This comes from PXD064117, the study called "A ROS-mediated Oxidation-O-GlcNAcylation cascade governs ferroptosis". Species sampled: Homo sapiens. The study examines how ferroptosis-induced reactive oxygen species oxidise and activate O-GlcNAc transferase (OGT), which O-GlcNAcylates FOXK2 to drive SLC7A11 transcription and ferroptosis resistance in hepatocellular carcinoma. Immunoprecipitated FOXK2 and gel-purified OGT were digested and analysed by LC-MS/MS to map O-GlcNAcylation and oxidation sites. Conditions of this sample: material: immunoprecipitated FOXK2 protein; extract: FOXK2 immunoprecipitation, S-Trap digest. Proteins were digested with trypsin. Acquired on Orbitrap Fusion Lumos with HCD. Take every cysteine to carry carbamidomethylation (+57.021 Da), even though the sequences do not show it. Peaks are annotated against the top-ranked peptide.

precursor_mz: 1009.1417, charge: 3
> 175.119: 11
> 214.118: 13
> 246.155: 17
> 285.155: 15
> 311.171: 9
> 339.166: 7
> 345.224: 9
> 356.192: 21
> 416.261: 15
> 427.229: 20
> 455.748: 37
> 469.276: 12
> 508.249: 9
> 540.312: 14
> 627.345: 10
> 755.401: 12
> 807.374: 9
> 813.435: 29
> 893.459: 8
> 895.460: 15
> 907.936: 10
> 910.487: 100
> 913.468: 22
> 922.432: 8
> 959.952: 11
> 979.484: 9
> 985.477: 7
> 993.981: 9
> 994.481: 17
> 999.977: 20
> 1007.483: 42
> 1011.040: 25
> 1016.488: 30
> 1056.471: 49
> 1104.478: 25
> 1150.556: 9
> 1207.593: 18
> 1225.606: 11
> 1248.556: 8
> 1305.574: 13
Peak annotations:
y(1) 175.119
b(3) 214.118
y(2) 246.155
b(4) 285.155
y(3) 345.224
b(5) 356.192
y(4) 416.261
b(6) 427.229
y(9)++ 455.748
b(7) 540.312
b(8) 627.345
b(10) 755.401
y(8) 813.435
y(9)-NH3 893.459
b(12)-H2O 895.460
y(9) 910.487
b(12) 913.468
y(26)-H3PO4++ 1007.483
y(26)++ 1056.471
y(14)-H3PO4 1207.593
y(13) 1248.556
y(14) 1305.574
Best hit: AAAAAALSGAGTPPAGGGAGGGGAGGGGS(+79.97)PPGGWAVAR via the M+1 peak (fairly confident)
Mods: phosphorylation on S29
Formula: C124H195N42O45P
Cleavages seen: 16 of 37
Neutral mass: 3024.403 Da (M+1 peak)